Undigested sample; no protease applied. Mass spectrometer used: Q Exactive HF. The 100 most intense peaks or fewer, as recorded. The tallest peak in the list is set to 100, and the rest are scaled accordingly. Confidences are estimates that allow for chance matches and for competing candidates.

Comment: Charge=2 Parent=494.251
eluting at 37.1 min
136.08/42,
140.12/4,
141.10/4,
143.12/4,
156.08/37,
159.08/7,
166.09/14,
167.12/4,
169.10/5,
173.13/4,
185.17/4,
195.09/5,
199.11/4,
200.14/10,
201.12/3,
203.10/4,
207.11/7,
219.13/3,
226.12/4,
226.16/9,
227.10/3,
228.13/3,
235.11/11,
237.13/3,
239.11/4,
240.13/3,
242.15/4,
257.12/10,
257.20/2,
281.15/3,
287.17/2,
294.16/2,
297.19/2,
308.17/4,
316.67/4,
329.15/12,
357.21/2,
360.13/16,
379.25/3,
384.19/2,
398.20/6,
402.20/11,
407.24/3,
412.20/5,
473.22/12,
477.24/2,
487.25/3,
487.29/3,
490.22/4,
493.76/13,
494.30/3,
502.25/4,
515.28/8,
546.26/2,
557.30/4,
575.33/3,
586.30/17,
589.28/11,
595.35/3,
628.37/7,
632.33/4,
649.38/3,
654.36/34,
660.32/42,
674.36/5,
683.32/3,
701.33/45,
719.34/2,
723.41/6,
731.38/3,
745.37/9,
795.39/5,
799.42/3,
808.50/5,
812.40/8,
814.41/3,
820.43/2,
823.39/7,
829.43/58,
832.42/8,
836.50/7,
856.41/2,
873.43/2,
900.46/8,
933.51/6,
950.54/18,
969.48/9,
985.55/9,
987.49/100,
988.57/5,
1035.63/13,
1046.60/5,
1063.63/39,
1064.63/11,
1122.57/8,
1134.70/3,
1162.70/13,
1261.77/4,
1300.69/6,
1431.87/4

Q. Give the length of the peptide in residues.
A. It contains 9 residues.

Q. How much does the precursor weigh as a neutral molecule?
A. (m/z − 1.00728) × 2 = 986.487 Da.

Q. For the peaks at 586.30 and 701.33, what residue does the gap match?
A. The gap equals 115.03 and corresponds to aspartate (D), which has a residue mass of 115.03.

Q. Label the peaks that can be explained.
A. 156.08 y1+; 257.12 y2+; 360.13 y3+; 473.22 y4+; 586.30 y5+; 701.33 y6+; 829.43 y7+; 900.46 y8+; 159.08 b2+; 287.17 b3+; 402.20 b4+; 515.28 b5+; 628.37 b6+; 731.38 b7+; 832.42 b8+; 239.11 y2-H2O+; 683.32 y6-H2O+; 812.40 y7-NH3+; 384.19 b4-H2O+; 814.41 b8-H2O+; 487.29 a5+; 987.49 prec+; 357.21 int(KDL)

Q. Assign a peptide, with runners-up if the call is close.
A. {"SAKDLICTH": 0.99}

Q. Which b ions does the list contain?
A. b2, b3, b4, b5, b6, b7 and b8.

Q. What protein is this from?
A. STE20-related kinase adapter protein alpha (STRADA, Q7RTN6, Homo sapiens), residues 154 to 162.

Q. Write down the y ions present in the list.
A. y1, y2, y3, y4, y5, y6, y7 and y8.